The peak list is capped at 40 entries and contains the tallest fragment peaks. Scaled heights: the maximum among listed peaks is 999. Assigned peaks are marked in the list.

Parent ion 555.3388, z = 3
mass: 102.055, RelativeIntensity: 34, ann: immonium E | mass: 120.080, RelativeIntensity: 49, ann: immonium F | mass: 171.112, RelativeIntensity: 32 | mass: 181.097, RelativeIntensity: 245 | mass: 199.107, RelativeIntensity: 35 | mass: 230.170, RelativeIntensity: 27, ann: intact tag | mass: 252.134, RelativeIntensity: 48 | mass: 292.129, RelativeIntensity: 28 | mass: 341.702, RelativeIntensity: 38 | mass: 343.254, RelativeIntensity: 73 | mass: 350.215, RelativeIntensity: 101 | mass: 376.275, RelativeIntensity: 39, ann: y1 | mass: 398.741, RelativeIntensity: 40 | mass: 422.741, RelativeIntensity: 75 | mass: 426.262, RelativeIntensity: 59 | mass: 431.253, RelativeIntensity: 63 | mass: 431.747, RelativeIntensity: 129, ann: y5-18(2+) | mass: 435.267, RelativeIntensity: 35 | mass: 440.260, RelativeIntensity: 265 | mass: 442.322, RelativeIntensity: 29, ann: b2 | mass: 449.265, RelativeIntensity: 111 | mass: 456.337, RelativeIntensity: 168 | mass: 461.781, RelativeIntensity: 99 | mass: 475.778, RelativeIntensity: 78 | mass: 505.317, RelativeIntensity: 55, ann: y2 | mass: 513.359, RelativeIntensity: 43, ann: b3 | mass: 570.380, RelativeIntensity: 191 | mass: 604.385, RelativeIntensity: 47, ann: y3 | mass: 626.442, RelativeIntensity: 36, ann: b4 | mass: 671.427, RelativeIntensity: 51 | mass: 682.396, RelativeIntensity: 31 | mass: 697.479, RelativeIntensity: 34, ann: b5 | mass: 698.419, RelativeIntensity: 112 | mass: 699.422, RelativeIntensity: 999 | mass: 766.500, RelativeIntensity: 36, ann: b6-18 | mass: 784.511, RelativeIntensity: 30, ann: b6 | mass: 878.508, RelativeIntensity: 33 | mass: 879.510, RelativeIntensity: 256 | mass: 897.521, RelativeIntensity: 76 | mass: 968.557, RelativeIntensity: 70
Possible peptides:
1) [+229.1629]-VLALASFEVEK[+229.1629] (0.90)
Elemental formula: C72[13C]8H132N14[15N]2O21 | Theoretical neutral mass: 1662.9962 Da | Mass error: -1.0 ppm | Explained intensity: 15% | Cleavages seen: 8 of 10 | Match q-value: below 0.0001 | Protein match: Beta-catenin-interacting ICAT domain-containing protein (LZIC, A0ABI8A655) | Protein's organism: Felis catus | Measured neutral mass: 1662.995 Da | Order not shown by the fragments: V1-L2, F7-E8

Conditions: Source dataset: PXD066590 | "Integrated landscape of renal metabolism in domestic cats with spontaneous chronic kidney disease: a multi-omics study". The sample originates from Felis catus. Conditions of this sample: material: kidney cortex. The protease here was trypsin. The experiment used Orbitrap Fusion Lumos as its mass spectrometer.